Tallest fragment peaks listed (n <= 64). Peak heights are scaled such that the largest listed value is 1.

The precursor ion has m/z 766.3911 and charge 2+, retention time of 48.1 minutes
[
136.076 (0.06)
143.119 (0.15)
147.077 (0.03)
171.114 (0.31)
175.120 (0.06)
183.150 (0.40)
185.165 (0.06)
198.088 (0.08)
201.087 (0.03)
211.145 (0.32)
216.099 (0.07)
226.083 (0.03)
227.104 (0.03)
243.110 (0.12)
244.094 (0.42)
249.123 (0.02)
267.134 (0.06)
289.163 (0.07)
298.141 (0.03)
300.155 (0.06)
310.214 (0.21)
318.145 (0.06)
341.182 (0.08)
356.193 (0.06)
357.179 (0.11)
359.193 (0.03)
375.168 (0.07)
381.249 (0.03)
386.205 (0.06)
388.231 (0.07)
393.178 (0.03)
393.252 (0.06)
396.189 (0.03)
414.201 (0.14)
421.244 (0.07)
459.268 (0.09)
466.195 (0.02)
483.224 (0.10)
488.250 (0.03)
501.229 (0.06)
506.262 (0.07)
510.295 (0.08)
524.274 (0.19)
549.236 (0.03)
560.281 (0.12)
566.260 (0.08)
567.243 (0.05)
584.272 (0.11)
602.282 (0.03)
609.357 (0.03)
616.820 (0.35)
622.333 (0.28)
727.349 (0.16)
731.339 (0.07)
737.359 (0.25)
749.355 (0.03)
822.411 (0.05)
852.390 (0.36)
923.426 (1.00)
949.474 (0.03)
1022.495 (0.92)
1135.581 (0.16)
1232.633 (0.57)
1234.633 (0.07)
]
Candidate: VAEPIVADDYAVNR (0.99)
Chemical formula: C67H106N18O23
Monoisotopic mass: 1530.7678 Da
Explained intensity: 66%
Backbone bonds with an ion: 12 of 13
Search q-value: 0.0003
Precursor neutral mass: 1530.768 Da
Order not shown by the fragments: V1-A2
Peak identities:
[
136.076 (0.06) immonium Y
143.119 (0.15) a2
147.077 (0.03) none
171.114 (0.31) b2
175.120 (0.06) y1
183.150 (0.40) PI-CO internal
185.165 (0.06) none
198.088 (0.08) none
201.087 (0.03) AE internal
211.145 (0.32) PI internal
216.099 (0.07) none
226.083 (0.03) none
227.104 (0.03) EP internal
243.110 (0.12) none
244.094 (0.42) none
249.123 (0.02) none
267.134 (0.06) none
289.163 (0.07) y2
298.141 (0.03) AEP internal
300.155 (0.06) b3
310.214 (0.21) PIV internal
318.145 (0.06) none
341.182 (0.08) none
356.193 (0.06) none
357.179 (0.11) none
359.193 (0.03) none
375.168 (0.07) none
381.249 (0.03) PIVA internal
386.205 (0.06) none
388.231 (0.07) y3
393.178 (0.03) none
393.252 (0.06) none
396.189 (0.03) none
414.201 (0.14) none
421.244 (0.07) none
459.268 (0.09) y4
466.195 (0.02) none
483.224 (0.10) none
488.250 (0.03) none
501.229 (0.06) none
506.262 (0.07) none
510.295 (0.08) b5
524.274 (0.19) none
549.236 (0.03) none
560.281 (0.12) none
566.260 (0.08) none
567.243 (0.05) none
584.272 (0.11) none
602.282 (0.03) none
609.357 (0.03) none
616.820 (0.35) y11++
622.333 (0.28) y5
727.349 (0.16) none
731.339 (0.07) none
737.359 (0.25) y6
749.355 (0.03) none
822.411 (0.05) none
852.390 (0.36) y7
923.426 (1.00) y8
949.474 (0.03) none
1022.495 (0.92) y9
1135.581 (0.16) y10
1232.633 (0.57) y11
1234.633 (0.07) none
]

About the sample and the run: Enzymatic digestion was performed using trypsin. Instrument and fragmentation method: Q Exactive, HCD.